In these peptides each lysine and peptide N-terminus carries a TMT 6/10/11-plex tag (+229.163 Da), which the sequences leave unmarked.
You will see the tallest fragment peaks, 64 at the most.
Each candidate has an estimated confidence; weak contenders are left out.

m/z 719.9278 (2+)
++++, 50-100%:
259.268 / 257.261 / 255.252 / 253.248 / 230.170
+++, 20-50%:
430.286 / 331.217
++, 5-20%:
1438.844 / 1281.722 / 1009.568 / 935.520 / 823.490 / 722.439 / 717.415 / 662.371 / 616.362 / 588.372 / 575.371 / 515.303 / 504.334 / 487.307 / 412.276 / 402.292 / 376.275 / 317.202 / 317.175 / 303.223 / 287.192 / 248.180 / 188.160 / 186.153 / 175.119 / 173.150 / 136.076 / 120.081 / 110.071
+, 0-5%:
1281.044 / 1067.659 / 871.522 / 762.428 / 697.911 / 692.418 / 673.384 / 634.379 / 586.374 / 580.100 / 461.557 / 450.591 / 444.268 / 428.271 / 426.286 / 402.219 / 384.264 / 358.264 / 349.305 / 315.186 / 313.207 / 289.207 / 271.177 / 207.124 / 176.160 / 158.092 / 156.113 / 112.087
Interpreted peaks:
376.275: y1 +K
504.334: y2 +Q
575.371: y3 +A
722.439: y4 +F
823.490: y5 +T
1009.568: y6 +W
331.217: b1 +T
430.286: b2 +V
616.362: b3 +W
717.415: b4 +T
935.520: b6 +FA
358.264: y1-H2O
487.307: y2-NH3
412.276: b2-H2O
303.223: a1
402.292: a2
588.372: a3
1438.844: parent
120.081: imm F
230.170: cleaved tag
Top candidate: TVWTFAQK - very strong
Precursor error: +1.7 ppm | Share of listed intensity explained: 35% | Bonds covered: 7 of 7 | Protein: Lactoylglutathione lyase (KIW84_074612, A0A9D4ZYU4) | Residues: 168-175 | Order not shown by the fragments: none

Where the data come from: The sample analysed here came from Lathyrus oleraceus subsp. oleraceus. Conditions of this sample: material: seed protein isolate. The digesting enzyme was trypsin. Recorded on Q Exactive.